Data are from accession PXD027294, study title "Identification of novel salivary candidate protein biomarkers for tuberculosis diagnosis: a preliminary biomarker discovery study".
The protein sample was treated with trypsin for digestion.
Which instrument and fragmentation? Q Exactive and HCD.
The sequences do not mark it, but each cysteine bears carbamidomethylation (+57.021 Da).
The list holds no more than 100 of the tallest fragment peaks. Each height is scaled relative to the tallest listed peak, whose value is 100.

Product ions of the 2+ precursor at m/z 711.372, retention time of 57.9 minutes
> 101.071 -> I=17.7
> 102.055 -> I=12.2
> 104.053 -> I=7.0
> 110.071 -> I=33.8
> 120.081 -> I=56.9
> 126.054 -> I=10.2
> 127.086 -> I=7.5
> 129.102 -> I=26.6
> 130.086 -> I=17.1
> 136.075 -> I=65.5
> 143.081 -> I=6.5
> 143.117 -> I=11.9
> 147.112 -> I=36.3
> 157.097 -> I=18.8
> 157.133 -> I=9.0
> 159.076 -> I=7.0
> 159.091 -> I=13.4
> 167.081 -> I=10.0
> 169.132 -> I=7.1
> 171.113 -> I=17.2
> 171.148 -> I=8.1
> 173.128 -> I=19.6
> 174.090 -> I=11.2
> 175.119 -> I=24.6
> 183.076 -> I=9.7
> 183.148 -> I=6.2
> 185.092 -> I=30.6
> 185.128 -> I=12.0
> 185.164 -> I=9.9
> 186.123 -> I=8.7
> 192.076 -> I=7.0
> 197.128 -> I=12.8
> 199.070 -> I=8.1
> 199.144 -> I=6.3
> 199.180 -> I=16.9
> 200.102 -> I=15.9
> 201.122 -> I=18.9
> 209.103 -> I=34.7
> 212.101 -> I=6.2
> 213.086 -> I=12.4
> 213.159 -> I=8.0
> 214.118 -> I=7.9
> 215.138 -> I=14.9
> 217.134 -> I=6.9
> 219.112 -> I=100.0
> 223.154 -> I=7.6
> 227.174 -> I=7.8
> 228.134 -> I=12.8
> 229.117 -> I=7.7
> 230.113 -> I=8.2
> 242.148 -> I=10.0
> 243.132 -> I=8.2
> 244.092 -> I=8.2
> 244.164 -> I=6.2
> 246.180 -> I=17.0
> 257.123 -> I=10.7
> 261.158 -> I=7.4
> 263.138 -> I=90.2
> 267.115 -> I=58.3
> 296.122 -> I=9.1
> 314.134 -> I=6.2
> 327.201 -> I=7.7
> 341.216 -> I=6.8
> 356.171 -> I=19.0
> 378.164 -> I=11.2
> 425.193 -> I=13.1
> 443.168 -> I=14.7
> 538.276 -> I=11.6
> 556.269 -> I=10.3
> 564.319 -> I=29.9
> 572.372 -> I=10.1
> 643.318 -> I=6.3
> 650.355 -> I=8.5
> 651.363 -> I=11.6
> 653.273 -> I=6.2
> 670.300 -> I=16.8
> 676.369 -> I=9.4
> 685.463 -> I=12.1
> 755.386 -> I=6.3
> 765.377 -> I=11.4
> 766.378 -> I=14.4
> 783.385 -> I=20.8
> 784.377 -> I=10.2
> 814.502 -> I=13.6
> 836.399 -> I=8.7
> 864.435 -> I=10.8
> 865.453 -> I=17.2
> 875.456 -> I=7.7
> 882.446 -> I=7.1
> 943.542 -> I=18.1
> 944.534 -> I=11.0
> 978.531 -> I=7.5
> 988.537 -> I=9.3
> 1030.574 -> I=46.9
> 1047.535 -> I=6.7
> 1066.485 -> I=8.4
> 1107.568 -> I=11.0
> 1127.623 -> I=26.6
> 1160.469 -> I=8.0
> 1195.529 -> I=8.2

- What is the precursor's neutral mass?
  (m/z − 1.00728) × 2 = 1420.729 Da.

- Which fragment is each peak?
    147.11 y(1)+
  246.18 y(2)+
  572.37 y(5)+
  685.46 y(6)+
  814.50 y(7)+
  943.54 y(8)+
  1030.57 y(9)+
  1127.62 y(10)+
  564.32 y(10)++
  129.10 y(1)-H2O+
  130.09 y(1)-NH3+
  267.12 a(2)+
  296.12 int. PSE-H2O
  314.13 int. PSE
  327.20 int. NLV
  341.22 int. INL
  670.30 int. PSEEIN
  102.06 imm(E)
  104.05 imm(M)
  136.08 imm(Y)

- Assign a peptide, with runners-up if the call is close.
  YMPSEEINLVVK
Reliability: 99%

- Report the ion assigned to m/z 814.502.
  m/z 814.502 is identified as y(7)+, representing the last 7 residues (EINLVVK), charge 1+.